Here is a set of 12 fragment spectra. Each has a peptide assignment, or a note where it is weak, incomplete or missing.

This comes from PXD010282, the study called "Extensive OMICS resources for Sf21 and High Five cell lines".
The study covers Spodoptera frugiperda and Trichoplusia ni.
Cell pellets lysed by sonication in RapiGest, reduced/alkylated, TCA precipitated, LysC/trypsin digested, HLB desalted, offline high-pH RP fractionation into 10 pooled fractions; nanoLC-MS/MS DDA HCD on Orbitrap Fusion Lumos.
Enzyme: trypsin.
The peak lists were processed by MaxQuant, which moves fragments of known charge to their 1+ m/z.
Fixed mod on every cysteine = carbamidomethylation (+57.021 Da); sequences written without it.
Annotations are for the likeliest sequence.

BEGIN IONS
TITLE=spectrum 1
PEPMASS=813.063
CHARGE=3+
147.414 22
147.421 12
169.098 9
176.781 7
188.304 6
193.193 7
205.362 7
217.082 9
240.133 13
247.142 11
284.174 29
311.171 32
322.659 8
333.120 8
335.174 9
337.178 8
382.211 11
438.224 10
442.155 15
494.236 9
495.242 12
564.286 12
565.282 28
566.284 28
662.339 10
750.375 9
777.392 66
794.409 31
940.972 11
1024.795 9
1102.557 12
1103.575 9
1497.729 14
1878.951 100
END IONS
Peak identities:
mz,ion
284.174,y2
777.392,y7
1497.729,y14
1878.951,y19
217.082,b2
565.282,y5-H2O
662.339,y6-H2O
1102.557,y23-NH3^2+
442.155,b5-H2O
169.098,int PA
240.133,int PAA
311.171,int PAAA
382.211,int PAAAA
Possible identities:
* SEGDAVPAAAAPATDHAKPPPSDHK (about even, 60%)
Neutral mass: 2436.167 Da

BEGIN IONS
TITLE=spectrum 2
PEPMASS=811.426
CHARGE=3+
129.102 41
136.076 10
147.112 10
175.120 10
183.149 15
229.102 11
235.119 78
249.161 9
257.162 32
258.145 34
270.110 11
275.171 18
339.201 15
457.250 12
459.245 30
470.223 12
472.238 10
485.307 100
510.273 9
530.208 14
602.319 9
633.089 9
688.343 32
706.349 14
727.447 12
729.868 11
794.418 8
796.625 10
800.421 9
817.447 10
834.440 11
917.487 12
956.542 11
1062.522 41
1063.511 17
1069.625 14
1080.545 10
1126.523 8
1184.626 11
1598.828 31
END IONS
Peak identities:
mz,ion
147.112,y1
275.171,y2
485.307,y4
956.542,y8
1069.625,y9
1598.828,y13
235.119,b2
706.349,b7
834.440,b8
129.102,y1-H2O
257.162,y2-H2O
258.145,y2-NH3
688.343,b7-H2O
457.250,b9-H2O^2+
729.868,b13-H2O^2+
229.102,int PM
270.110,int PGD
339.201,int PIQ
470.223,int PGDSL
472.238,int TQLE
530.208,int PMWD
Possible identities:
* HPGDSLVKPMWDLTQLEPIQK (almost certain, 99%)
Modifications: none; Matched intensity: 67%; Bonds covered: 8 of 20; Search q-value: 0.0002; Neutral mass: 2431.256 Da; Order not fixed by the main ion series: H1-P2, G3-V7, P9-D12, T14-E17, P18-I19

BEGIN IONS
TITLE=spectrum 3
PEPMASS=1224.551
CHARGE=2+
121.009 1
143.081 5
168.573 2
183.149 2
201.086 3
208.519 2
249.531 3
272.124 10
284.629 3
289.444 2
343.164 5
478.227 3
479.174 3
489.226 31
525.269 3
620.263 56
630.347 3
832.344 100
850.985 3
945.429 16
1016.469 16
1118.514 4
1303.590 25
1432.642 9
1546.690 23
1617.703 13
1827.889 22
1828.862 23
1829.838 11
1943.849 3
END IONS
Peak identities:
mz,ion
489.226,y4
620.263,y5
832.344,y7
945.429,y8
1303.590,y11
1546.690,y13
1617.703,y14
143.081,b2
272.124,b3
343.164,b4
1016.469,b10
1432.642,b13
1828.862,b17
201.086,int AE
479.174,int EAYD
525.269,int PIANE
Possible identities:
* AAEAYDPIANEWTALPDMPCGR (almost certain, 99%)
Modifications: only the fixed ones; Matched intensity: 84%; Bonds covered: 12 of 21; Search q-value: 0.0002; Neutral mass: 2447.087 Da; Order not fixed by the main ion series: Y5-I8, W12-T13, P16-D17, P19-R22

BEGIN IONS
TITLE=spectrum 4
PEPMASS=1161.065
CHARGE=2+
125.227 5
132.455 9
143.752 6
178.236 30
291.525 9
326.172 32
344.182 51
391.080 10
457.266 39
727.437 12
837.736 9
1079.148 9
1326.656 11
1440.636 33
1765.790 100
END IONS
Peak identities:
mz,ion
1440.636,y12
1765.790,y15
344.182,b3
457.266,b4
326.172,b3-H2O
Possible identities:
* [Acetyl]-TSILVPEVPAQGFSFENCQR (about even, 60%)
Neutral mass: 2320.115 Da

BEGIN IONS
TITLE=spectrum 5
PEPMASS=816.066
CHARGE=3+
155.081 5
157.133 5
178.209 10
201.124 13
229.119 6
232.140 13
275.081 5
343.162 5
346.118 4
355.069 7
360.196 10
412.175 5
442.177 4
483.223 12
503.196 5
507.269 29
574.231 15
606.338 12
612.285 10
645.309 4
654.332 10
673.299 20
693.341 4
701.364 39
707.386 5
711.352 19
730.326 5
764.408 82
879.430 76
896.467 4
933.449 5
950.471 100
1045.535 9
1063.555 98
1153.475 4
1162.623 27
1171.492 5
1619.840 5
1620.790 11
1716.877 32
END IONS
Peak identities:
mz,ion
232.140,y2
360.196,y3
507.269,y4
606.338,y5
707.386,y6
764.408,y7
879.430,y8
950.471,y9
1063.555,y10
1162.623,y11
1619.840,y15
1716.877,y16
229.119,b2
343.162,b3
503.196,b4
574.231,b5
673.299,b6
730.326,b7
1171.492,b11
933.449,y9-NH3
1153.475,b11-H2O
201.124,a2
645.309,a6
155.081,int GP
275.081,int NC
346.118,int NCA
442.177,int PPCS
654.332,int PPCSLV
Possible identities:
* DLNCAVGPPCSLVLADGTVFQGR (almost certain, 99%)
Modifications: only the fixed ones; Matched intensity: 82%; Bonds covered: 18 of 22; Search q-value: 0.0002; Neutral mass: 2445.176 Da; Order not fixed by the main ion series: D1-L2, P9-S11, G22-R23

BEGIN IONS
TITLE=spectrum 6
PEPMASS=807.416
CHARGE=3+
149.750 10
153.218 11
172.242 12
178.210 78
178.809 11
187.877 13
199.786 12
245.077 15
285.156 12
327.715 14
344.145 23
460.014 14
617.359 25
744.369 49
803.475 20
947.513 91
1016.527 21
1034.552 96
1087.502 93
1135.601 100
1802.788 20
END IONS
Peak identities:
mz,ion
617.359,y5
803.475,y7
947.513,y9
1034.552,y10
1135.601,y11
744.369,b7
1087.502,b10
1016.527,y10-H2O
245.077,int ED
344.145,int VED
Possible identities:
* AGQTCLIVEDVVTSGSSVLETVR (highly likely, 90%)
Modifications: only the fixed ones; Matched intensity: 72%; Bonds covered: 7 of 22; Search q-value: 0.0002; Neutral mass: 2419.226 Da; Order not fixed by the main ion series: A1-I7, V8-D10, G15-S16, S17-V18, L19-R23

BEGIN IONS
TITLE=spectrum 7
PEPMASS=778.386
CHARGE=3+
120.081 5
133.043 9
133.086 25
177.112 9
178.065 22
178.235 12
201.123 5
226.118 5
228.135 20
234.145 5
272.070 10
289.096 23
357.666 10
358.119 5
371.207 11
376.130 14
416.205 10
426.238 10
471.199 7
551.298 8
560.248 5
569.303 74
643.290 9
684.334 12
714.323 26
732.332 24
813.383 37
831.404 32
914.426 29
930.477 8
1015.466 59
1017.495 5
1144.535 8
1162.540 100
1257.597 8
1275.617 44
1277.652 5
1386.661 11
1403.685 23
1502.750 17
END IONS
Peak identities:
mz,ion
234.145,y2
371.207,y3
569.303,y5
684.334,y6
813.383,y7
914.426,y8
1015.466,y9
1162.540,y10
1275.617,y11
1403.685,y12
1502.750,y13
289.096,b2
376.130,b3
560.248,b5
732.332,b7
831.404,b8
930.477,b9
551.298,y5-H2O
1144.535,y10-H2O
1257.597,y11-H2O
1386.661,y12-NH3
272.070,b2-NH3
358.119,b3-H2O
471.199,b4-H2O
643.290,b6-H2O
714.323,b7-H2O
133.043,a1
201.123,int SL
228.135,int VQ
120.081,imm F
Possible identities:
* CQSLATAVVQLFTTEDPTHSK (almost certain, 99%)
Modifications: only the fixed ones; Matched intensity: 85%; Bonds covered: 15 of 20; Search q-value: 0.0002; Neutral mass: 2332.136 Da; Order not fixed by the main ion series: C1-Q2, L4-A5, T6-A7, P17-T18, S20-K21

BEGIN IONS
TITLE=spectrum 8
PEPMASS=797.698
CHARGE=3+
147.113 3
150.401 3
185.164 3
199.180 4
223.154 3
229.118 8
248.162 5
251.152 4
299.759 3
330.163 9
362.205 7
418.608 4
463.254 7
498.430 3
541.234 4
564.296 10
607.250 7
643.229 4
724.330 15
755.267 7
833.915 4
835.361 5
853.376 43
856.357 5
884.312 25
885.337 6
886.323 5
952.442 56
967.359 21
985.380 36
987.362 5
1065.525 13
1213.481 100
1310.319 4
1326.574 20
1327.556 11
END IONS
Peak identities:
mz,ion
147.113,y1
248.162,y2
362.205,y3
463.254,y4
564.296,y5
724.330,y6
853.376,y7
952.442,y8
1065.525,y9
251.152,b2
755.267,b6
884.312,b7
985.380,b8
1213.481,b10
607.250,b10^2+
1326.574,b11
835.361,y7-H2O
967.359,b8-H2O
223.154,a2
229.118,int LD
Possible identities:
* HLNCDDETLDLLVECTTNTK (almost certain, 99%)
Modifications: only the fixed ones; Matched intensity: 83%; Bonds covered: 14 of 19; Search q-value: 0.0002; Neutral mass: 2390.072 Da; Order not fixed by the main ion series: H1-L2, N3-D6, L9-D10

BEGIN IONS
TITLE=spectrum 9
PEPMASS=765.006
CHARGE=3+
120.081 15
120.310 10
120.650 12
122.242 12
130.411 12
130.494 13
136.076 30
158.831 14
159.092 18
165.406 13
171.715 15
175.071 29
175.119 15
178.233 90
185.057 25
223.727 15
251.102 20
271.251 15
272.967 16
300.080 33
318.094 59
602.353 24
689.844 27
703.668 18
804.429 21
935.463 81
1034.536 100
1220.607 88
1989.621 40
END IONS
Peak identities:
mz,ion
175.119,y1
602.353,y5
804.429,y7
935.463,y8
1034.536,y9
1220.607,y10
689.844,y12^2+
318.094,b3
185.057,b2-H2O
300.080,b3-H2O
175.071,a2
120.081,imm F
136.076,imm Y
159.092,imm W
Possible identities:
* DSDYADFTSAWVMSDGKLER (highly likely, 90%)
Modifications: none; Matched intensity: 64%; Bonds covered: 8 of 19; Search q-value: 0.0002; Neutral mass: 2291.996 Da; Order not fixed by the main ion series: D1-D3, Y4-T8, S9-A10, S14-D15, G16-E19

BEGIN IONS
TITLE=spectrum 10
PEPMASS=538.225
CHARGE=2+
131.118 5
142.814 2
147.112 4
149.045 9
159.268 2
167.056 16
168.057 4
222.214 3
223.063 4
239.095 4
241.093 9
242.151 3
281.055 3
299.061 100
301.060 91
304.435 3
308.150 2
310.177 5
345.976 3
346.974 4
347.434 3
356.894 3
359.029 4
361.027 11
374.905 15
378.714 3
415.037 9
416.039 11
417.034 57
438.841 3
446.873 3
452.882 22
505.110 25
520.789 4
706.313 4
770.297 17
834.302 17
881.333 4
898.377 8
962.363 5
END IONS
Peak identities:
mz,ion
147.112,y1
310.177,y2
834.302,y6
962.363,y7
242.151,b2
Possible identities:
* IQDM[Oxidation]M[Oxidation]DYK (highly likely, 90%)
Modifications: oxidation on M4 and oxidation on M5; Matched intensity: 7%; Bonds covered: 4 of 7; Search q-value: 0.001; Neutral mass: 1074.435 Da; Order not fixed by the main ion series: D3-D6

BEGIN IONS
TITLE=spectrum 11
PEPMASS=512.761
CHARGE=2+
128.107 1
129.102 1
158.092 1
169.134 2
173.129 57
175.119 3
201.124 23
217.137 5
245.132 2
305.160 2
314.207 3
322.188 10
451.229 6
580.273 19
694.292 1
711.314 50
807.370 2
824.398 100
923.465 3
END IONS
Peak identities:
mz,ion
175.119,y1
322.188,y2
451.229,y3
580.273,y4
711.314,y5
824.398,y6
923.465,y7
201.124,b2
314.207,b3
158.092,y1-NH3
305.160,y2-NH3
694.292,y5-NH3
807.370,y6-NH3
173.129,a2
217.137,int IM-CO
245.132,int IM
Possible identities:
* TVIMEEFR (almost certain, 99%)
Modifications: none; Matched intensity: 98%; Bonds covered: 7 of 7; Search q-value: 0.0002; Neutral mass: 1023.507 Da; Order not fixed by the main ion series: none

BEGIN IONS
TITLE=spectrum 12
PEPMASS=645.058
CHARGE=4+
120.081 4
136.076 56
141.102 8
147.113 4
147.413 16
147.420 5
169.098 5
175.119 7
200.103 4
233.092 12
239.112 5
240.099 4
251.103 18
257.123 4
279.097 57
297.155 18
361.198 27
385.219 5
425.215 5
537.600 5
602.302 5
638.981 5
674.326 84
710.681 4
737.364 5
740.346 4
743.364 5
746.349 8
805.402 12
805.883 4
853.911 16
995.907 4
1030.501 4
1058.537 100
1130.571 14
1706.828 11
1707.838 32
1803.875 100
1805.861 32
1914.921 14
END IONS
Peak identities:
mz,ion
175.119,y1
361.198,y2
674.326,y5
1058.537,y8
1706.828,y14
853.911,y14^2+
1803.875,y15
1030.501,y17^2+
743.364,y19^3+
279.097,b2
1914.921,y16-NH3
251.103,a2
141.102,int AP-CO
169.098,int AP
200.103,int AQ
257.123,int QQ
297.155,int PAQ
385.219,int DLR
425.215,int PAQQ
136.076,imm Y
Possible identities:
* YDAPAQQPPHADIDLRDPSEWR (highly likely, 90%)
Modifications: none; Matched intensity: 75%; Bonds covered: 9 of 21; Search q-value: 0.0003; Neutral mass: 2576.203 Da; Order not fixed by the main ion series: Y1-D2, P4-A5, P9-D14, L15-D17, P18-E20